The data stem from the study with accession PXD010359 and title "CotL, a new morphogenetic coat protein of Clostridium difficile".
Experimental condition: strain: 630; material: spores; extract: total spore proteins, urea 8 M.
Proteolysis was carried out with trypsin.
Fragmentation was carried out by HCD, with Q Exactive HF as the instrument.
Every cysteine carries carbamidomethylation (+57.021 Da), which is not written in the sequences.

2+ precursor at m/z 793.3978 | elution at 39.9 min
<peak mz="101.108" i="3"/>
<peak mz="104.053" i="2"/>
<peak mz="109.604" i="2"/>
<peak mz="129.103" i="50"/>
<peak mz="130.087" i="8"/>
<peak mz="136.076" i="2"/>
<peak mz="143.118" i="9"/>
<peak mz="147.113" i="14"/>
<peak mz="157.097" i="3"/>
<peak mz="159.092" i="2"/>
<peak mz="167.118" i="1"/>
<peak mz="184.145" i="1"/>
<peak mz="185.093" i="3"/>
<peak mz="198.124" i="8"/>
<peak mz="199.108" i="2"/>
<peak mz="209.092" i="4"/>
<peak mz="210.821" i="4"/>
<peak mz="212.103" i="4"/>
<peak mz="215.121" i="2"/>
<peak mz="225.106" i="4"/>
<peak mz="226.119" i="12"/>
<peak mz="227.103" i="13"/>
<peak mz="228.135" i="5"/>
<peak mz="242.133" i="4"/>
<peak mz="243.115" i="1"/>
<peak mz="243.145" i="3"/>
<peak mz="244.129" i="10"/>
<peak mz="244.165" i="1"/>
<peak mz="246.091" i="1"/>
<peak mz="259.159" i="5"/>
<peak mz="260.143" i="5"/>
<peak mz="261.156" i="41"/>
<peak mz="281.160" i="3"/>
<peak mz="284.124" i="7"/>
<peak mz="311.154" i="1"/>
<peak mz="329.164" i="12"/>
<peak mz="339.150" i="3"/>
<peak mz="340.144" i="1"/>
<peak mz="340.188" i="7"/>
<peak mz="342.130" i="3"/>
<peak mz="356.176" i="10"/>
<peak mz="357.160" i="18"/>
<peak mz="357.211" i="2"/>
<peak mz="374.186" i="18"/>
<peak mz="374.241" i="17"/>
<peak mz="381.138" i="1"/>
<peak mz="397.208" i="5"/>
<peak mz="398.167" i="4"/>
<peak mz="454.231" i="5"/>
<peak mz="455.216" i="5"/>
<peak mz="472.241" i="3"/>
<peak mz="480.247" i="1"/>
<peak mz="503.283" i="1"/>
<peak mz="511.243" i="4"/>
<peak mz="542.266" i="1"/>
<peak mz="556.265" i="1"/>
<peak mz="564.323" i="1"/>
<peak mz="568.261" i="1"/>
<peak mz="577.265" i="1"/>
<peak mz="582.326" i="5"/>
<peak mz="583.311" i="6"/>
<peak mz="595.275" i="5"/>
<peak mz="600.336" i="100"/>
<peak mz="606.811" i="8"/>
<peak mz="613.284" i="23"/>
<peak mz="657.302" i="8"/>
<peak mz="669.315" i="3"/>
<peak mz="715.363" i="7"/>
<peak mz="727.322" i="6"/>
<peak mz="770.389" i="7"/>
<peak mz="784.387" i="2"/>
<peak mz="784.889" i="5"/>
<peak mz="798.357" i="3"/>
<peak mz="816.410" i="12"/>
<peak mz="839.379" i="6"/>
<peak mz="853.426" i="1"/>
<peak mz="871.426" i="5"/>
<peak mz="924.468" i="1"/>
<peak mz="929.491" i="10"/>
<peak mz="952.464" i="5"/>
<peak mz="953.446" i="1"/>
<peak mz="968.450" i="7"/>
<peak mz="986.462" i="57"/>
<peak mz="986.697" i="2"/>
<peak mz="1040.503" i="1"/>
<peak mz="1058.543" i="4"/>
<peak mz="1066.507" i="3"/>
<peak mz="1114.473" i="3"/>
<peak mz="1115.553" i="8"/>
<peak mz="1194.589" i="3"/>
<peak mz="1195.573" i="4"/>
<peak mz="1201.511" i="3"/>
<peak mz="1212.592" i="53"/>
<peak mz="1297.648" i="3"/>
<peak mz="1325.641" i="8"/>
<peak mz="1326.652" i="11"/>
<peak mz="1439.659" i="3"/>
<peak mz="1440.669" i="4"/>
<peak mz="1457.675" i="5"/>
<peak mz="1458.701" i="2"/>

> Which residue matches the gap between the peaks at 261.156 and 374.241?
A gap of 113.085 fits leucine or isoleucine (L/I), residue mass 113.084.

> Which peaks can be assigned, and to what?
147.113 (y_1); 261.156 (y_2); 374.241 (y_3); 503.283 (y_4); 600.336 (y_5); 715.363 (y_6); 816.410 (y_7); 929.491 (y_8); 1058.543 (y_9); 1115.553 (y_10); 606.811 (y_11++); 1326.652 (y_12); 260.143 (b_2); 374.186 (b_3); 657.302 (b_6); 770.389 (b_7); 871.426 (b_8); 986.462 (b_9); 542.266 (b_10++); 1325.641 (b_12); 129.103 (y_1-H2O); 130.087 (y_1-NH3); 243.145 (y_2-H2O); 244.129 (y_2-NH3); 357.211 (y_3-NH3); 582.326 (y_5-H2O); 583.311 (y_5-NH3); 1194.589 (y_11-H2O); 1195.573 (y_11-NH3); 1440.669 (y_13-NH3); 242.133 (b_2-H2O); 243.115 (b_2-NH3); 356.176 (b_3-H2O); 357.160 (b_3-NH3); 853.426 (b_8-H2O); 968.450 (b_9-H2O); 101.108 (a_1); 1297.648 (a_12); 784.387 (parent-H2O++); 784.889 (parent-NH3++); 199.108 (int PE-CO); 209.092 (int PE-H2O); 212.103 (int NP); 227.103 (int PE); 228.135 (int IN); 246.091 (int MN); 284.124 (int PGE); 340.188 (int PEI); 342.130 (int DPE); 397.208 (int PGEL); 398.167 (int NPGE); 454.231 (int PEIN); 455.216 (int DPEI); 613.284 (int PGELTD); 104.053 (immonium M)

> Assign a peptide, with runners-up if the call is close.
  KMNPGELTDPEINK: 99%